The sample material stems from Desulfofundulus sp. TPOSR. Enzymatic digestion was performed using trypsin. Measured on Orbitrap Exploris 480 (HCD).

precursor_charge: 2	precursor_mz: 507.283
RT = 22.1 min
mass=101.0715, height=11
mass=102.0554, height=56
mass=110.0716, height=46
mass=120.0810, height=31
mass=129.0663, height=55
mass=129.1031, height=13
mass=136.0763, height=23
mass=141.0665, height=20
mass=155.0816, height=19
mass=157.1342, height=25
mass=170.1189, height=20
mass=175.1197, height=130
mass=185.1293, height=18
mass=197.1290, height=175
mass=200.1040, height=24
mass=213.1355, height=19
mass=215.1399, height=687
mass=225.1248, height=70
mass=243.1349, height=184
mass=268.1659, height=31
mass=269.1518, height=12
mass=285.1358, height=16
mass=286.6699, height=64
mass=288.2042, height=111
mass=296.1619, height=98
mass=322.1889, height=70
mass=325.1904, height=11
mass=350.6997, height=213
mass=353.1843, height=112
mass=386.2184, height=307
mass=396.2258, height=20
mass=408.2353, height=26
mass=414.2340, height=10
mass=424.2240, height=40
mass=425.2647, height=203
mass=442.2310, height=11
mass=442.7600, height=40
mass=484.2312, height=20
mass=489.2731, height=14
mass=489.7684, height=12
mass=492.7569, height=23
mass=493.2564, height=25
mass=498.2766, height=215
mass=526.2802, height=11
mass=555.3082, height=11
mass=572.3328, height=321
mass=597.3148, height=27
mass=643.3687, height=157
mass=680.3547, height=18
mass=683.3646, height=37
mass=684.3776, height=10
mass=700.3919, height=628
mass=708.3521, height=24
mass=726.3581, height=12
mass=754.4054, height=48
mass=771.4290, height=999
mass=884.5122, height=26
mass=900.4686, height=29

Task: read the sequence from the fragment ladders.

The precursor at m/z 507.283 with charge 2+ has a neutral mass of 1012.551 Da.

The y-ion series, read from the C-terminus, with a start of 19.018 (water plus a proton):
y1 175.1197: +156.1019 = R
y2 288.2042: +113.0845 = L/I
y3 425.2647: +137.0605 = H
y4 572.3328: +147.0681 = F
y5 643.3687: +71.0359 = A
y6 700.3919: +57.0232 = G
y7 771.4290: +71.0371 = A
y8 884.5122: +113.0832 = L/I
Taking the last y ion from MH+ leaves 129.05 = E

b series, N-terminal residue first, counted from a proton (1.007):
b2 243.1349: +242.1276 = a gap that could be E + L/I, or K + N
b ion 442.2310: +199.0961 = a gap that could be A + Q
b ion 726.3581: +284.1271 = a gap that could be F + H
From the last b ion up to MH+ less water: 269.19 = a gap that could be L/I + R

Calculated mass 1012.545 Da; matched peptide ELAGAFHLR. The steps do not tell L from I, so the letters chosen there are not shown by the ladders.

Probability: 99%
Assigned peaks: 771.4290 y7; 215.1399 a2; 700.3919 y6; 572.3328 y4; 386.2184 y7 2+; 498.2766 precursor-H2O 2+; 350.6997 y6 2+; 425.2647 y3; 243.1349 b2; 643.3687 y5; 175.1197 y1; 353.1843 b4-H2O; 288.2042 y2; 296.1619 b3-H2O; 322.1889 y5 2+; 225.1248 b2-H2O; 286.6699 y4 2+; 102.0554 a1; 129.0663 int AG; 754.4054 y7-NH3; 110.0716 imm(H); 442.7600 y8 2+; 424.2240 b5-H2O; 683.3646 y6-NH3; 120.0810 imm(F); 408.2353 y3-NH3; 884.5122 y8; 157.1342 int LA-CO; 200.1040 int AGA; 708.3521 b7-H2O; 185.1293 int LA; 285.1358 int FH; 726.3581 b7; 101.0715 int AG-CO; 555.3082 y4-NH3; 442.2310 b5; 414.2340 a5